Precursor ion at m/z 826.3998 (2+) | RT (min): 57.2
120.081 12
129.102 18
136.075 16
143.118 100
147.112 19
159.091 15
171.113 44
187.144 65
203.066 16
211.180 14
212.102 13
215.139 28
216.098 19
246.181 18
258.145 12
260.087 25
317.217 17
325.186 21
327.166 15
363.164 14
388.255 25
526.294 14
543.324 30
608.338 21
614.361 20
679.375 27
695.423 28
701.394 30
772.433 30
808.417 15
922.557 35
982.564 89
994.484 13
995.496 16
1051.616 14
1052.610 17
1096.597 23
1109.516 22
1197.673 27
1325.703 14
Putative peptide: GISDGIDWEAGYAAVK
Posterior probability: 99%
Modifications: none
Theoretical neutral mass: 1650.7890 Da
Mass error: -2.4 ppm
Explained intensity: 42%
Bond coverage: 11 of 15
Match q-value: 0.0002
Measured neutral mass: 1650.785 Da
Order not fixed by the main ion series: G1-I2, D4-I6, G11-Y12
Fragment annotation:
mz,ion
129.10,y1-H2O
136.08,imm. Y
143.12,a2
147.11,y1
159.09,imm. W
171.11,b2
246.18,y2
258.15,b3
260.09,int(SDG)
317.22,y3
363.16,int(AGYA)
388.26,y4
608.34,y6
679.38,y7
808.42,y8
994.48,y9
1109.52,y10
Another precursor seems to contribute: TILGATNPLASAPGTIR, charge 2, m/z 826.97; its peaks: b2 215.14, y5 543.32, y6 614.36, y7 701.39, y8 772.43, y10 982.56

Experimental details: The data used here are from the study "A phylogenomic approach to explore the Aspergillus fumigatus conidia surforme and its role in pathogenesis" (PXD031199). Recorded for this sample: material: conidial surface peptides (trypsin shaving); medium: potato dextrose agar. Digestion was done with trypsin. The instrument was Q Exactive HF.